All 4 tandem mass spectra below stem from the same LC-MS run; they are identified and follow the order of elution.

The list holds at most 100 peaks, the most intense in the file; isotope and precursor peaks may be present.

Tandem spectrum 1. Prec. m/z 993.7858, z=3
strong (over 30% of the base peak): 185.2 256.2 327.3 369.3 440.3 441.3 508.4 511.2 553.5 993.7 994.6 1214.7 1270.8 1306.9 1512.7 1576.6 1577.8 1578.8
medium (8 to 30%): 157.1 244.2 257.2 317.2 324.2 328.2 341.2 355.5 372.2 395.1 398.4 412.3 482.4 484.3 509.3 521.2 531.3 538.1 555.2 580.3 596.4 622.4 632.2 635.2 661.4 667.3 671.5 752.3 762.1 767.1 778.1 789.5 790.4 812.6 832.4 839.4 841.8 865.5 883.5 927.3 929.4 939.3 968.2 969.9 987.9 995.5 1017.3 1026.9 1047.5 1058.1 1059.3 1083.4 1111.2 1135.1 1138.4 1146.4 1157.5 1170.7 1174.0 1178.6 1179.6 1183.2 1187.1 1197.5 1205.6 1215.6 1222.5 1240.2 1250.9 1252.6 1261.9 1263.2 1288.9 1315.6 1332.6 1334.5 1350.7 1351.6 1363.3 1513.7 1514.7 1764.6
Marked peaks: b2 at 185.2 | y2 at 244.2 | b3 at 256.2 | b4 at 369.3 | y3 at 372.2 | b5 at 440.3 | b6 at 553.5 | y13²⁺ at 839.4 | y16²⁺ at 969.9 | prec-H2O³⁺ at 987.9 | y17²⁺ at 1026.9 | y19²⁺ at 1135.1 | y20²⁺ at 1178.6 | b23²⁺ at 1240.2 | y22²⁺ at 1270.8 | y10-H2O at 1332.6 | y10 at 1350.7 | y10 13C at 1351.6 | y12 at 1576.6 | y12 13C at 1577.8
Proposed sequence: LAALALASSENSSSTPEEC(nem)EEM(ox)SEKPK
Certainty: high
Other contenders: none found

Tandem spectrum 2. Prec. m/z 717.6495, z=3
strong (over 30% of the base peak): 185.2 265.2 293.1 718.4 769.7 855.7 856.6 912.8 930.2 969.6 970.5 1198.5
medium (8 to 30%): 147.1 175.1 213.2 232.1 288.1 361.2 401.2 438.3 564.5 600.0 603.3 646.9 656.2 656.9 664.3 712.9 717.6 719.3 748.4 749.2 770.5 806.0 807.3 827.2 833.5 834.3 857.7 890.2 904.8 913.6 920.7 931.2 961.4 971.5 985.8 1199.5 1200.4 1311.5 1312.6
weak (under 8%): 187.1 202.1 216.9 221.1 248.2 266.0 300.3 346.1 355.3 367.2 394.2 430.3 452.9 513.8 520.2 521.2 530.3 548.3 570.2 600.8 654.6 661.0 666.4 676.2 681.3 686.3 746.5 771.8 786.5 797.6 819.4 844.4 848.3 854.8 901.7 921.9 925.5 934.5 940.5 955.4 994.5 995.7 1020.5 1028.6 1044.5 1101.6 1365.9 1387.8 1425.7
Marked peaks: b2²⁺ at 147.1 | y1 at 175.1 | y2 at 232.1 | a2 at 265.2 | b2 at 293.1 | y3 at 361.2 | y9²⁺ at 600.0 | y5 at 603.3 | b5 or y10²⁺ at 656.2 | y11²⁺ at 712.9 | y12²⁺ at 748.4 | y13²⁺ at 806.0 | y7 at 833.5 | y7 13C at 834.3 | y15²⁺ at 930.2 | y16²⁺ at 994.5 | y9 at 1198.5 | y9 13C at 1199.5 | y10 at 1311.5 | y10 13C at 1312.6
Proposed sequence: YEFTDALLC(nem)HDDELEGR
Certainty: high
Other contenders: none found

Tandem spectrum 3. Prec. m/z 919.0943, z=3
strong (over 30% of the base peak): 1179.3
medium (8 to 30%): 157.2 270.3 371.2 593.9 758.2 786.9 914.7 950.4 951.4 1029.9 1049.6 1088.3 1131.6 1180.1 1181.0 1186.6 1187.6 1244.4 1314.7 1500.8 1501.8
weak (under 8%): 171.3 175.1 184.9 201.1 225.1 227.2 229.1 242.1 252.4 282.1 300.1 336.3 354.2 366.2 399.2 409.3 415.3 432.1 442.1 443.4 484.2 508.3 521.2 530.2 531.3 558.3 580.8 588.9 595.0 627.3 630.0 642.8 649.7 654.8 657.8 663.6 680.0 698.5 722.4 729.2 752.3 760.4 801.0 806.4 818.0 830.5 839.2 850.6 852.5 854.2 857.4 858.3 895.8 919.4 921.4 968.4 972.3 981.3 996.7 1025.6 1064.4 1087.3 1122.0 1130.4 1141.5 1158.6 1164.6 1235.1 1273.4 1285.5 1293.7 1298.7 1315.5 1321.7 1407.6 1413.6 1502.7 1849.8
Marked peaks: y1-H2O at 157.2 | y1 at 175.1 | a3 at 242.1 | b3 at 270.3 | a4 at 371.2 | b4 at 399.2 | y3 at 409.3 | y4 at 508.3 | y9²⁺ at 593.9 | y6 at 722.4 | y14²⁺ at 914.7 | y7 at 950.4 | y7 13C at 951.4 | y16²⁺ at 1029.9 | y8 at 1049.6 | y18²⁺ at 1130.4 | y19²⁺ at 1179.3 | y9 at 1186.6 | y9 13C at 1187.6 | y10 at 1314.7 | y10 13C at 1315.5 | y22²⁺ at 1321.7 | y12 at 1500.8 | y12 13C at 1501.8
Proposed sequence: LGVEPSDDDC(nem)VSVQHVC(nem)TIVSFR
Certainty: high
Other contenders: none found

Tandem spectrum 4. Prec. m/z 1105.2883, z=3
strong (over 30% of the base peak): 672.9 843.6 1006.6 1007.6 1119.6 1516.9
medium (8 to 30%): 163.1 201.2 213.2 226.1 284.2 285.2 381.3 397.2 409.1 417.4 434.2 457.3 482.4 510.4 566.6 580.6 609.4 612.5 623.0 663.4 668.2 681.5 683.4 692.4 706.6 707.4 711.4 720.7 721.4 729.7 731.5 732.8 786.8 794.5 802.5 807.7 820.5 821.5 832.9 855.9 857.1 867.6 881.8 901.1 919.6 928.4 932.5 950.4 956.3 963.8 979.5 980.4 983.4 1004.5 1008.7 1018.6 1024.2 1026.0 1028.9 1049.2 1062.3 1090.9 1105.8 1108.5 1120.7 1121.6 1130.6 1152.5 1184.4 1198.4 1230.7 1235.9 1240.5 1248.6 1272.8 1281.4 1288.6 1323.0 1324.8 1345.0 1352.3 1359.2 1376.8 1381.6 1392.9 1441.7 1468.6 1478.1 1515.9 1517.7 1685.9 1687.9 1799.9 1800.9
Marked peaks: a2 or y2-H2O at 226.1 | y3-NH3 at 284.2 | y7-H2O at 663.4 | b12²⁺ at 672.9 | y7 at 681.5 | b7 at 707.4 | b13²⁺ at 729.7 | y8 at 794.5 | b8-H2O at 802.5 | b8 at 820.5 | b15²⁺ at 843.6 | y10 at 1006.6 | y10 13C at 1007.6 | y11 at 1119.6 | y11 13C at 1120.7 | b10 at 1130.6 | y15 at 1515.9 | b15 at 1685.9
Proposed sequence: RPGPSLVLYM(ox)VDLLDLPDALLPDLPALVGPK
Certainty: fairly high
Other contenders: none found

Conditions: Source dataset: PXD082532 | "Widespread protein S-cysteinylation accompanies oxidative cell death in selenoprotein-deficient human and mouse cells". Species in the dataset: Homo sapiens and Mus musculus. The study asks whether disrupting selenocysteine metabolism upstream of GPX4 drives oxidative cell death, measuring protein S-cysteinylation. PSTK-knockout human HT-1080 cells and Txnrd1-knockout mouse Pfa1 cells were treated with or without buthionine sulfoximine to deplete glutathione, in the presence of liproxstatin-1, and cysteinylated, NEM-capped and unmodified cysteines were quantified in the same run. Sample details: extract: in-gel tryptic digest. Proteins were subjected to digestion with trypsin. Fragmentation: HCD; instrument: Orbitrap Fusion Lumos. Fragment tolerance: 0.5 m/z.